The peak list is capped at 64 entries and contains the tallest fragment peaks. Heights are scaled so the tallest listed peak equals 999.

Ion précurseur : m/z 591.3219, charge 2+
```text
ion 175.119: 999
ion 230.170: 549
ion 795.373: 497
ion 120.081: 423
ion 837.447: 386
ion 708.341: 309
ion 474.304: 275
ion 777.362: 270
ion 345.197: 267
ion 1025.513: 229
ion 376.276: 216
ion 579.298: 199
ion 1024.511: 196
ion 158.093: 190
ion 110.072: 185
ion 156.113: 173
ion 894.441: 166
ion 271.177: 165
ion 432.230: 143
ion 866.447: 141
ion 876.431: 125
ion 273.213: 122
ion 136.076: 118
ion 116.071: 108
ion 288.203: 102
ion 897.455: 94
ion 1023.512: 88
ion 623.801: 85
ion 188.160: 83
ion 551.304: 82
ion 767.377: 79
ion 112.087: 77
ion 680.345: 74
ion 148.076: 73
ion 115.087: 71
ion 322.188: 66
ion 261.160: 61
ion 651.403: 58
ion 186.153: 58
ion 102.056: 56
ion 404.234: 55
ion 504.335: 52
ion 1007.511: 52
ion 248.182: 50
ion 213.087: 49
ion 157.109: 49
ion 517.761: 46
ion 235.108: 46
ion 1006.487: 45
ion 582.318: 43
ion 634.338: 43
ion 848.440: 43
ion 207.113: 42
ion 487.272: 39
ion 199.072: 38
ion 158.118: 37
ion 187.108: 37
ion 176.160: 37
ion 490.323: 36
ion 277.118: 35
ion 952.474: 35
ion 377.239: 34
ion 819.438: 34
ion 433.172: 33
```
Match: (tmt)-DSFESVIR (0.99)
Mods: a TMT 6/10/11-plex tag on the N-terminus | Calculated mass: 1180.6291 Da | Error: +0.1 ppm | Share of listed intensity explained: 68% | From protein: Putative pre-mRNA-splicing factor ATP-dependent RNA helicase DHX32 (Dhx32, Q8BZS9) | Position in protein: 254-261 | Precursor neutral mass: 1180.629 Da | Order not fixed by the main ion series: none
Annotated peaks:
102.056  imm. E
112.087  imm. R-NH3
120.081  imm. F
157.109  y1-H2O
158.093  y1-NH3
175.119  y1
187.108  SV internal
207.113  SF-CO internal
230.170  tag ion
235.108  SF internal
271.177  y2-NH3
277.118  FE internal
288.203  y2
345.197  b1
404.234  a2
432.230  b2
474.304  y4
551.304  a3
579.298  b3
582.318  precursor-H2O^2
680.345  a4
708.341  b4
767.377  a5
777.362  b5-H2O
795.373  b5
819.438  y7-H2O
837.447  y7
866.447  a6
876.431  b6-H2O
894.441  b6

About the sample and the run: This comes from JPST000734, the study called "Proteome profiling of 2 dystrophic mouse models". Taxon: Mus musculus. Experimental condition: strain: C57BL/6 background; material: tibialis anterior muscle; health: mixed: healthy and Duchenne muscular dystrophy models; time: 16 weeks of age; multiplexed genotypes: wild type, mdx, mdx52 (3 mice each); fraction: IEF fraction 33. Enzyme: trypsin. The mass spectrometer used was Q Exactive, with HCD as the fragmentation method.